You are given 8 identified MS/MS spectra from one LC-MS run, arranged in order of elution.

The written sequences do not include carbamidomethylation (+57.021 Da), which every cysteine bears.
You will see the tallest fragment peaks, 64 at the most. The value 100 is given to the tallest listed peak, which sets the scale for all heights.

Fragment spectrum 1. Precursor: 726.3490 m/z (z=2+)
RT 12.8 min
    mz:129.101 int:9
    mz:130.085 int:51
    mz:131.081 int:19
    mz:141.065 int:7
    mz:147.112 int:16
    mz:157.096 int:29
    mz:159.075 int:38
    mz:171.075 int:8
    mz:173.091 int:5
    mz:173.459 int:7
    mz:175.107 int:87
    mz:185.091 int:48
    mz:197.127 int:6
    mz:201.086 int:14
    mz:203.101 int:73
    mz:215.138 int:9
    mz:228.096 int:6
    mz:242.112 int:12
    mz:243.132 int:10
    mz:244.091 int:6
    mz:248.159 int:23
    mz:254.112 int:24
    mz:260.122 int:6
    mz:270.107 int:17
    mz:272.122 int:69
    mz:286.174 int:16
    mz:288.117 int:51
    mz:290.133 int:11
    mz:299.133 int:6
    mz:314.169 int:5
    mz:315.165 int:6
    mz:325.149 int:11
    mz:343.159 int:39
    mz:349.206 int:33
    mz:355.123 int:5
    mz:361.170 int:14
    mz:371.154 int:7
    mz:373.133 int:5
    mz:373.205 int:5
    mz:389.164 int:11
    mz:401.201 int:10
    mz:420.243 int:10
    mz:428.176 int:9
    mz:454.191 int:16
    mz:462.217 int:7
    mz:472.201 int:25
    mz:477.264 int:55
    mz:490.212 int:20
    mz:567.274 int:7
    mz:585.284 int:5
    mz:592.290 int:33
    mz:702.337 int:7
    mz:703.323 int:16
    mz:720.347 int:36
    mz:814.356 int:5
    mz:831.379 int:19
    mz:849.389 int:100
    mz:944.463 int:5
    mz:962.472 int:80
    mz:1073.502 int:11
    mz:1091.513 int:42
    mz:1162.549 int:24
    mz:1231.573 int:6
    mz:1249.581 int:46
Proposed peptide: TTSAEIEQDGATTK, probability 0.99
Molecular formula: C58H98N16O27; Monoisotopic mass: 1450.6787 Da
Labelled peaks:
  129.101 y1-H2O
  130.085 y1-NH3
  131.081 int SA-CO
  141.065 int SA-H2O
  147.112 y1
  159.075 int SA
  173.091 int AT
  175.107 a2
  185.091 b2-H2O
  201.086 int AE
  203.101 b2
  215.138 int EI-CO
  242.112 int TSA-H2O
  243.132 int EI
  244.091 int QD
  248.159 y2
  260.122 int TSA
  270.107 int SAE-H2O
  272.122 b3-H2O
  288.117 int SAE
  290.133 b3
  314.169 int AEI
  343.159 b4-H2O
  349.206 y3
  355.123 int EQD-H2O
  361.170 b4
  373.133 int EQD
  389.164 int TSAE
  401.201 int SAEI
  420.243 y4
  462.217 a5
  472.201 b5-H2O
  477.264 y5
  490.212 b5
  585.284 b6-H2O
  592.290 y6
  702.337 y7-H2O
  703.323 y7-NH3
  720.347 y7
  831.379 y8-H2O
  849.389 y8
  944.463 y9-H2O
  962.472 y9
  1073.502 y10-H2O
  1091.513 y10
  1162.549 y11
  1231.573 y12-H2O
  1249.581 y12

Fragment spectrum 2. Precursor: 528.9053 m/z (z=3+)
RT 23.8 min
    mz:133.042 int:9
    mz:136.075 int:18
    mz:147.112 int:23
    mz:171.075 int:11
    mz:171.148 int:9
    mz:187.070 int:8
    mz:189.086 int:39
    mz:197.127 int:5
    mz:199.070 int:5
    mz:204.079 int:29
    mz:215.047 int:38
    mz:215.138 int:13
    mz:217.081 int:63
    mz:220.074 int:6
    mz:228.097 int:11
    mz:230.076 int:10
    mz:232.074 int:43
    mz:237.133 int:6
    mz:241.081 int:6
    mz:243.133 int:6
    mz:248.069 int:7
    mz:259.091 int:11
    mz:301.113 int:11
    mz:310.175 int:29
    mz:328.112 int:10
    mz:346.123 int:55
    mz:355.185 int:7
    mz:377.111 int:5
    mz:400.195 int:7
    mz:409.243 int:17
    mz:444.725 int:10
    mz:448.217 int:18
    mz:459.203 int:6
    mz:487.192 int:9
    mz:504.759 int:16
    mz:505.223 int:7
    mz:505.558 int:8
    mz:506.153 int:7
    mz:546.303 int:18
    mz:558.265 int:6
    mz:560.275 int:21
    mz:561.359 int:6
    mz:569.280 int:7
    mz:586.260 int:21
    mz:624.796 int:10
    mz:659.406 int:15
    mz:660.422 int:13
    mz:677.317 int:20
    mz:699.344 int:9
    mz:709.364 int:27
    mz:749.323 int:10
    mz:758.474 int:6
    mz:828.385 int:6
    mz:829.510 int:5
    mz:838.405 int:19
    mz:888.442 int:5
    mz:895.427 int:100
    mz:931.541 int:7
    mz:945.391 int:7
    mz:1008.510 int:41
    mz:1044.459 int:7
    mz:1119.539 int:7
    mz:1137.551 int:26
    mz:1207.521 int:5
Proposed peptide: ACSEELGEYHVYK, probability 0.99
Molecular formula: C69H101N17O24S; Monoisotopic mass: 1583.6926 Da
Labelled peaks:
  133.042 imm C(cam)
  136.075 imm Y
  147.112 y1
  187.070 int GE
  189.086 int SE-CO
  199.070 int SE-H2O
  204.079 a2
  215.138 int EL-CO
  217.081 int SE
  220.074 int CS-CO
  232.074 b2
  237.133 int HV
  241.081 int EE-H2O
  243.133 int EL
  248.069 int CS
  259.091 int EE
  310.175 y2
  328.112 int SEE-H2O
  346.123 int SEE
  355.185 y5 2+
  377.111 int CSE
  400.195 int YHV
  409.243 y3
  448.217 y7 2+
  459.203 int SEEL
  487.192 int GEYH
  504.759 y8 2+
  505.223 y12 3+
  505.558 y12 3+ 13C
  506.153 int CSEE
  546.303 y4
  560.275 y9-H2O 2+
  569.280 y9 2+
  624.796 y10-H2O 2+
  677.317 y11 2+
  709.364 y5
  838.405 y6
  895.427 y7
  1008.510 y8
  1119.539 y9-H2O
  1137.551 y9

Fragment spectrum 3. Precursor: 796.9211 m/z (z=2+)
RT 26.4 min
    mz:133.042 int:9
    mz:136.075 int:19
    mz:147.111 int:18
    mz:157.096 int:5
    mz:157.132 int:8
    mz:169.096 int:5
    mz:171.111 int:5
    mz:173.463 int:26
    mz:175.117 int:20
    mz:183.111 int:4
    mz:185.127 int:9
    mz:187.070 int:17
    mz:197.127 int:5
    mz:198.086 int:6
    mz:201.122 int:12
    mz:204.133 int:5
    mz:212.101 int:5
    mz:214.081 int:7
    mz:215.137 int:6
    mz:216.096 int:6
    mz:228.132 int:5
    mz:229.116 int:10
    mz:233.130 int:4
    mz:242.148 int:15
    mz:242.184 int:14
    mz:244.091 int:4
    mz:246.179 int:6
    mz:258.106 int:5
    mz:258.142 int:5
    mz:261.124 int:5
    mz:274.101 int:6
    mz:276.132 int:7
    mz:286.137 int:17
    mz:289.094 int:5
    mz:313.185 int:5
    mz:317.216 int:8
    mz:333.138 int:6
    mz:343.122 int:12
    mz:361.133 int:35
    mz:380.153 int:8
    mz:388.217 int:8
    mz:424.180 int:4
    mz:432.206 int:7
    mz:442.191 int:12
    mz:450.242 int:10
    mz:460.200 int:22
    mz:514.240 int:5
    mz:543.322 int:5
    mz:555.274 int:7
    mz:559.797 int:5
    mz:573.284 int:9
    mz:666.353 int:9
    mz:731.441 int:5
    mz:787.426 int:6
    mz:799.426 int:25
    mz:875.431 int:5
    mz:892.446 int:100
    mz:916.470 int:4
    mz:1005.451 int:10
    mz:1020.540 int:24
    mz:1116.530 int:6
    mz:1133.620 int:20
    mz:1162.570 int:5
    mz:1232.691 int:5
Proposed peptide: SSGEVLKPETINYR, probability 0.90
Molecular formula: C69H113N19O24; Monoisotopic mass: 1591.8206 Da
Labelled peaks:
  136.075 imm Y
  175.117 y1
  187.070 int GE
  197.127 int TI-H2O
  201.122 int EV-CO
  214.081 b3-H2O
  215.137 int TI
  228.132 int IN
  229.116 int EV
  242.184 int LK
  274.101 int SGE
  286.137 int GEV
  333.138 a4
  343.122 b4-H2O
  361.133 b4
  432.206 a5
  442.191 b5-H2O
  460.200 b5
  555.274 b6-H2O
  573.284 b6
  666.353 y5
  892.446 y7
  1020.540 y8
  1133.620 y9
  1232.691 y10

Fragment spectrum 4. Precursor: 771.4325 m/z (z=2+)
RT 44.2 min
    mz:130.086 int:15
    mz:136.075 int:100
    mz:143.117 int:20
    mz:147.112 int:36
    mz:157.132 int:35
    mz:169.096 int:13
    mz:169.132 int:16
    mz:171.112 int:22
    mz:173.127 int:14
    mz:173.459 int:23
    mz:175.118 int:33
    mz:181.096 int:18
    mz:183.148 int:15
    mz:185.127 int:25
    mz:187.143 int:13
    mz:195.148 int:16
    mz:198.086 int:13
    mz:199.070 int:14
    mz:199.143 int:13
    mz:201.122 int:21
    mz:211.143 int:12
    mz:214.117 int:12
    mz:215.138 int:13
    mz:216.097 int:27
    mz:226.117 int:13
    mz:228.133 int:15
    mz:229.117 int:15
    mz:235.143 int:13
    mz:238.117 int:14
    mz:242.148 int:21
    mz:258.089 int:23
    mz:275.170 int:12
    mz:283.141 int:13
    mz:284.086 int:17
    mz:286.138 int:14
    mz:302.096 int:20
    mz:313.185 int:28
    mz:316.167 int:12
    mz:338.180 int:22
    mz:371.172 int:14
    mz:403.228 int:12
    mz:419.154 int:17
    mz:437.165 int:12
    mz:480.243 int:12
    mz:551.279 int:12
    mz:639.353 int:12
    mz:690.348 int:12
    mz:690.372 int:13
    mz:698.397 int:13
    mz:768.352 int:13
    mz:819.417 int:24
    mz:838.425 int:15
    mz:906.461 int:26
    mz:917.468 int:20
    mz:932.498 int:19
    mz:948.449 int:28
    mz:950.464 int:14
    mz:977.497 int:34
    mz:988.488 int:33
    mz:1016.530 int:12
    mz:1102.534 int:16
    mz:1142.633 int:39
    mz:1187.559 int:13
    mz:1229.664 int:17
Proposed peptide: AIQSPLLESSIQGAK, probability 0.99
Molecular formula: C67H116N18O23; Monoisotopic mass: 1540.8461 Da
Labelled peaks:
  130.086 y1-NH3
  147.112 y1
  157.132 a2
  185.127 b2
  201.122 y2-NH3
  275.170 y3
  313.185 b3
  403.228 y4
  480.243 b5-NH3
  690.372 y7
  819.417 y8
  932.498 y9
  1142.633 y11
  1229.664 y12

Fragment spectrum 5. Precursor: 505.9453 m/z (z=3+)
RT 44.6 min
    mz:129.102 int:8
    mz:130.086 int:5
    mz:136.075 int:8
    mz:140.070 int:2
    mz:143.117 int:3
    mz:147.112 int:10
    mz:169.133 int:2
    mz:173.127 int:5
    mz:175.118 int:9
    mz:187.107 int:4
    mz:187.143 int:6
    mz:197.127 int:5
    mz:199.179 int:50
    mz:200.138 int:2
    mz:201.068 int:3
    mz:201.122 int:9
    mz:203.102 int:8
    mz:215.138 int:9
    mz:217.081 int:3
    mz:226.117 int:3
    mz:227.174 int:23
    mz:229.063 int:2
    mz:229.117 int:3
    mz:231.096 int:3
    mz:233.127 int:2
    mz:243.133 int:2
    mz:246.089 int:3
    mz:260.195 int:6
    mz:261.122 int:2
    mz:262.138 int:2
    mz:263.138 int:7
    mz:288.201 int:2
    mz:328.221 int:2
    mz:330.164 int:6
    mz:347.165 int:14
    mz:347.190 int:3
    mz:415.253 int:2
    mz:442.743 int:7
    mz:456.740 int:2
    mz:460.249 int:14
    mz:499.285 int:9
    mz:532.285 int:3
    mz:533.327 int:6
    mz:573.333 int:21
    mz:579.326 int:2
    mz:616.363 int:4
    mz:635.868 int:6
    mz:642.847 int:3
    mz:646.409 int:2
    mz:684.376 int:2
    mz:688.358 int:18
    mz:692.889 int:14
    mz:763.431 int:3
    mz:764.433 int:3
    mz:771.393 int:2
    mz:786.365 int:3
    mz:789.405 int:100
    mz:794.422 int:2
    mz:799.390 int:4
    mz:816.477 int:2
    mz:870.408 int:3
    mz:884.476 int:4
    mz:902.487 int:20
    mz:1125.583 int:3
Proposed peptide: MNLRPEEISSVIK, probability 0.90
Molecular formula: C65H114N18O21S; Monoisotopic mass: 1514.8127 Da
Labelled peaks:
  129.102 y1-H2O
  130.086 y1-NH3
  147.112 y1
  215.138 y4-NH3 2+
  229.063 b2-NH3
  246.089 b2
  260.195 y2
  533.327 y5
  579.326 y10 2+
  635.868 y11 2+
  646.409 y6
  684.376 y12-NH3 2+
  692.889 y12 2+
  870.408 b7

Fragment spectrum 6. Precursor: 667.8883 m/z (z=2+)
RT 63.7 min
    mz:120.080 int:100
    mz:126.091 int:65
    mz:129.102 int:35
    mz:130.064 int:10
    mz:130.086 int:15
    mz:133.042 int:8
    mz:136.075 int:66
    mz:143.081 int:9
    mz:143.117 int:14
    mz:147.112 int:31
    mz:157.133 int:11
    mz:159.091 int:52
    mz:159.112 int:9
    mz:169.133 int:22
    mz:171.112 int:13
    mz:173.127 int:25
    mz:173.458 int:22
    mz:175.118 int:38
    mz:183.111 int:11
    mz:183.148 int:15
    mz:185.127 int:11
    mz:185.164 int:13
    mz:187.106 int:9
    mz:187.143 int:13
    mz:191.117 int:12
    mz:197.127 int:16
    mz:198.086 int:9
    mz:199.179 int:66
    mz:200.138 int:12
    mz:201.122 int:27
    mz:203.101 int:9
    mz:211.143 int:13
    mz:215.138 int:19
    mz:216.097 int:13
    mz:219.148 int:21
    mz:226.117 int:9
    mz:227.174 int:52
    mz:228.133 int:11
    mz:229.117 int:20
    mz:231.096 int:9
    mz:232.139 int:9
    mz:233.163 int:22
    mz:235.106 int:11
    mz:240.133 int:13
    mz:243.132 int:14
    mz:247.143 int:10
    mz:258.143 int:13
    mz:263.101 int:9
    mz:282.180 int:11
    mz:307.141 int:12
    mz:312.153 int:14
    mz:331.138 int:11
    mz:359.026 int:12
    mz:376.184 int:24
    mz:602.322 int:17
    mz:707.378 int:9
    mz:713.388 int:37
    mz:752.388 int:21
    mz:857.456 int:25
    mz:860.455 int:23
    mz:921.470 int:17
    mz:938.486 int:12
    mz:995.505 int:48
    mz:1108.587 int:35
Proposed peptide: ILIGSVTEFVTR, probability 0.90
Molecular formula: C61H103N15O18; Monoisotopic mass: 1333.7606 Da
Labelled peaks:
  120.080 imm F
  175.118 y1
  199.179 a2
  227.174 b2
  240.133 int IGS-H2O
  258.143 int IGS
  376.184 int EFV
  752.388 y6
  921.470 y8-NH3
  938.486 y8
  995.505 y9
  1108.587 y10

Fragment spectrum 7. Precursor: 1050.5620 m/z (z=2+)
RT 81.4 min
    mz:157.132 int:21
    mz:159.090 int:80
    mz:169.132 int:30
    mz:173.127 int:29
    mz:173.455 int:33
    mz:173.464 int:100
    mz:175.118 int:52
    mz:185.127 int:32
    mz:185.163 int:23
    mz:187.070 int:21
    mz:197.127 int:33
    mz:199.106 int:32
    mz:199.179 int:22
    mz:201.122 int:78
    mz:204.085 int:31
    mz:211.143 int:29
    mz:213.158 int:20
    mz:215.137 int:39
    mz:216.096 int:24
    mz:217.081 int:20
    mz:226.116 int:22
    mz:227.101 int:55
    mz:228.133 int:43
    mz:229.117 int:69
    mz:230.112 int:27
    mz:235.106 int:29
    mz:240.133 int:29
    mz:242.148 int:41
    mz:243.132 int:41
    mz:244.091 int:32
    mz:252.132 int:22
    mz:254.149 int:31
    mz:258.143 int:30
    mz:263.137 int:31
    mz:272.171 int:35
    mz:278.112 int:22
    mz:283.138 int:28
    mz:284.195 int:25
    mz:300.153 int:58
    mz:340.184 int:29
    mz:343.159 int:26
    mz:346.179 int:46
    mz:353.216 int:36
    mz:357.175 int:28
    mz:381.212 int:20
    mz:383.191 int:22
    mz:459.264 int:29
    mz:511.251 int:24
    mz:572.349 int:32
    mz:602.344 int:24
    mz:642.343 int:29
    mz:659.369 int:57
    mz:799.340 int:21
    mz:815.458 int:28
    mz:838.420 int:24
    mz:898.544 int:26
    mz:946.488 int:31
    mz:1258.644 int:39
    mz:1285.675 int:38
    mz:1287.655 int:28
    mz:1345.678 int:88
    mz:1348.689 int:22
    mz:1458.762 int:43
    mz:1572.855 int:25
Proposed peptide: DIATQLISNMDINVILGGGR, probability 0.99
Molecular formula: C89H154N26O30S; Monoisotopic mass: 2099.1045 Da
Labelled peaks:
  175.118 y1
  201.122 a2
  228.133 int LGG
  229.117 b2
  284.195 int ILG
  300.153 b3
  343.159 int DIN
  346.179 y4
  383.191 b4-H2O
  459.264 y5
  511.251 b5-H2O
  572.349 y6
  642.343 b6
  898.544 y9
  1258.644 y12
  1345.678 y13
  1458.762 y14

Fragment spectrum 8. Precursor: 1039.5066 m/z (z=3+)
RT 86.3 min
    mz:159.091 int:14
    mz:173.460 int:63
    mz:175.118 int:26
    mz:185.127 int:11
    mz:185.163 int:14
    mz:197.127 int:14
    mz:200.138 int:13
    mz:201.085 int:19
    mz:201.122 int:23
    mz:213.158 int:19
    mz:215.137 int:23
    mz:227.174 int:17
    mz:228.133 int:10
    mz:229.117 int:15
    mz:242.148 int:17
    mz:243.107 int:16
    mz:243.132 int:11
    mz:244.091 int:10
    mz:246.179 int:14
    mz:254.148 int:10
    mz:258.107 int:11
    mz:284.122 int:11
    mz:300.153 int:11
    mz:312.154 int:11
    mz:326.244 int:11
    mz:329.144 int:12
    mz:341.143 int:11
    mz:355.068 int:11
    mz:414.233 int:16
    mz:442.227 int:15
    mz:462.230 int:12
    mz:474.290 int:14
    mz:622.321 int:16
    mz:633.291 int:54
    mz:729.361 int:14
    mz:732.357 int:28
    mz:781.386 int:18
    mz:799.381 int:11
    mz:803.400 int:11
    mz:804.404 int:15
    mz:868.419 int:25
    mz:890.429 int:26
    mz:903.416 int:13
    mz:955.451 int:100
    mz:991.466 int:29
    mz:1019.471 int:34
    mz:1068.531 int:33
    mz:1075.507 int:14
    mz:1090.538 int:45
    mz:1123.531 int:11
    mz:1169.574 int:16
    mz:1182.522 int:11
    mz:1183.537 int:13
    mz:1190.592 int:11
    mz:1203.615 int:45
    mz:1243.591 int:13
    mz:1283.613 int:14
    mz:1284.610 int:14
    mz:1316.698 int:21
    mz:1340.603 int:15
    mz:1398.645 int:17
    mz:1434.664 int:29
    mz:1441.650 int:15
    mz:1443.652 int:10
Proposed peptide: KYPTDGSEIVLLTDGEDNTISSCFDLVK, probability 0.90
Molecular formula: C135H214N32O50S; Monoisotopic mass: 3115.4907 Da
Labelled peaks:
  246.179 y2
  326.244 int IVL
  474.290 y4
  781.386 y6
  868.419 y7
  955.451 y8
  991.466 b9
  1068.531 y9
  1090.538 b10
  1169.574 y10
  1203.615 b11
  1283.613 y11
  1284.610 y11 13C
  1316.698 b12
  1398.645 y12

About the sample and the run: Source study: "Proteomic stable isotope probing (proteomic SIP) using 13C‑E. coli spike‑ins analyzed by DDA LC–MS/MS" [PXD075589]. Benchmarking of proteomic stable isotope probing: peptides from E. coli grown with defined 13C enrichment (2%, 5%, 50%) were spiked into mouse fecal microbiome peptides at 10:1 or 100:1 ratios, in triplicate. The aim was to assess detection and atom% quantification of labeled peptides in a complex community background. Recorded for this sample: organism: mouse gut microbiome with Escherichia coli spike-in; material: feces peptides spiked with E. coli peptides; treatment: 13C-labeled E. coli peptide spike-in; dose: 50 atom% 13C. Enzyme used for proteolysis: trypsin. The spectra come from Orbitrap Fusion, and fragmentation was by HCD.